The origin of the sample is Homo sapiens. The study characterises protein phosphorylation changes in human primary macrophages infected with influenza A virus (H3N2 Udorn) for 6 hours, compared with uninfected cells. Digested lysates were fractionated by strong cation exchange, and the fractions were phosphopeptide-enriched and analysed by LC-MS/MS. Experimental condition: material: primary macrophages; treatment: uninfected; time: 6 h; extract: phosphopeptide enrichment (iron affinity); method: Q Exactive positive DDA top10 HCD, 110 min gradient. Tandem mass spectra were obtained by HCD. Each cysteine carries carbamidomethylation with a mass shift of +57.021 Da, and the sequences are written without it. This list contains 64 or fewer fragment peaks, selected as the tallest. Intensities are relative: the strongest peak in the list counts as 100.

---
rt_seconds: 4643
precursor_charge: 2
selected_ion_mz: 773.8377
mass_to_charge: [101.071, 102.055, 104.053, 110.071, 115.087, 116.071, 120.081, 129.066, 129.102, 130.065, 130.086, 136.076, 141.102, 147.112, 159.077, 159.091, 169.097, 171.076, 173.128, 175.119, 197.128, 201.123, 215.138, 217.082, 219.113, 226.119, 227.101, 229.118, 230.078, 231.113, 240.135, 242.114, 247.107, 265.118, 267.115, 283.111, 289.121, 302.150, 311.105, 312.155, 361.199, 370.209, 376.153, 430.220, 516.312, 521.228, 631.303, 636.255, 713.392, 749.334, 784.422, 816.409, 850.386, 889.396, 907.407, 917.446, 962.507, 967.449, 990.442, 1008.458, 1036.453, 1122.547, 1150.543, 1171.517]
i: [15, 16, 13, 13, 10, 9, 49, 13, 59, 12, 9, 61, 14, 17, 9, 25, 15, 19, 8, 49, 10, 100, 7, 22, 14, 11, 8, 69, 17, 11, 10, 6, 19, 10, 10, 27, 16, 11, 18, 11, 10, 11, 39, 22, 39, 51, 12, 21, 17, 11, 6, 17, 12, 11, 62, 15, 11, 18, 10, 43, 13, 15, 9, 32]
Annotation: 104.053: Imm-M, 136.076: Imm-Y, 159.077: internal-TG, 159.091: Imm-W, 175.119: y1, 197.128: internal-TL-H2O, 201.123: a2, 215.138: internal-TL, 229.118: b2, 247.107: internal-YT-H2O, 265.118: internal-YT, 283.111: internal-M(+15.99)Y-CO, 311.105: internal-M(+15.99)Y, 312.155: b3-CH4SO, 361.199: y2, 376.153: b3, 521.228: y3, 636.255: y4, 749.334: y5, 850.386: y6, 889.396: y7-H2O, 907.407: y7, 990.442: y8-H2O, 1008.458: y8, 1171.517: y9
Suggested sequence: DIM(+15.99)YTGTLDCWR
Confidence: firm
Next best: none in contention
Elemental formula: C66H99N17O22S2 | Calculated mass: 1545.6592 Da | Precursor mass error: +1.1 ppm | Intensity explained: 54% | Cleavages seen: 10 of 11 | Protein's organism: Homo sapiens | Neutral mass: 1545.661 Da